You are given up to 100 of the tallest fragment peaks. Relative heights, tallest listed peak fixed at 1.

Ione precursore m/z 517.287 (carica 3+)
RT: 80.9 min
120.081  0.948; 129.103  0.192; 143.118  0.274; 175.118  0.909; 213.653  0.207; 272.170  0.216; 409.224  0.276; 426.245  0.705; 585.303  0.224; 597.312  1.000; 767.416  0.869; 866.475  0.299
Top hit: PSTWLVVGLGNPGPR (confidence 99%)
Formula: C71H112N20O19; Matched intensity: 74%; Backbone bonds with an ion: 7 of 14; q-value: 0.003; Precursor neutral mass: 1548.839 Da; Order not shown by the fragments: P1-L5, G8-L9, G10-N11, P12-G13
Ion assignments: 175.118 [y1+], 272.170 [y2+], 409.224 [y4-NH3+], 426.245 [y4+], 585.303 [b5+], 597.312 [y6+], 767.416 [y8+], 866.475 [y9+]

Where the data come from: Origin (species): Microbacterium sp. Recorded for this sample: strain: HG3. Proteolysis: trypsin. MS/MS acquired on Q Exactive HF.